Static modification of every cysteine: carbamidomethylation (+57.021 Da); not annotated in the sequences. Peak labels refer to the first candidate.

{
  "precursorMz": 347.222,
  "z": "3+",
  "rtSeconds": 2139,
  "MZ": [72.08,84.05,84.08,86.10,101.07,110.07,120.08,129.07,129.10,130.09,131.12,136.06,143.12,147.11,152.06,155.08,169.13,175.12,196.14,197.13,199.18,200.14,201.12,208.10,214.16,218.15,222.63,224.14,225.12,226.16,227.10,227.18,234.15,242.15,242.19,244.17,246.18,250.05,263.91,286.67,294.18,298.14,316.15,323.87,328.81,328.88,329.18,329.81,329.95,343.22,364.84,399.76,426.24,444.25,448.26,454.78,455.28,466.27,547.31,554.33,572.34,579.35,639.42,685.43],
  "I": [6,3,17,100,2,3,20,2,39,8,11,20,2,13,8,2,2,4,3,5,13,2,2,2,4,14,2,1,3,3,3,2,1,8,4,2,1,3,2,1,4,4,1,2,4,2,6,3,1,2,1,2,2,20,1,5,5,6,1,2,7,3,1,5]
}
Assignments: imm. E-H2O = 84.05; imm. K-NH3 = 84.08; imm. L/I = 86.10; imm. Q = 101.07; y1-H2O = 129.10; y1-NH3 = 130.09; y1 = 147.11; int(IL-CO) = 199.18; y2-H2O = 200.14; y2-NH3 = 201.12; a2 = 214.16; y2 = 218.15; y4^2 = 222.63; b2-H2O = 224.14; b2-NH3 = 225.12; int(KP) = 226.16; int(PE) = 227.10; int(IL) = 227.18; b2 = 242.15; int(LK) = 242.19; y5^2 = 286.67; int(PEA) = 298.14; y3-H2O = 329.18; y6^2 = 343.22; y7^2 = 399.76; y4-H2O = 426.24; y4 = 444.25; y8-H2O^2 = 454.78; y8-NH3^2 = 455.28; y5-H2O = 554.33; y5 = 572.34; y6 = 685.43
Best match: LQILKPEAK, probability 99%
Modified residues: none
Formula: C48H86N12O13
Cleavages seen: 6 of 8
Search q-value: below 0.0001
Protein: Dual specificity protein phosphatase 12 (DUSP12, Q9UNI6)
Position in protein: 145-153
Protein's organism: Homo sapiens
Precursor neutral mass: 1038.644 Da
Residues whose order the peaks leave open: L1-Q2, P6-E7

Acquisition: This sample is of Homo sapiens origin. Conditions of this sample: treatment: vehicle (DMSO); time: 7 h; method: label-free. Digested with trypsin. The data were collected using HCD fragmentation.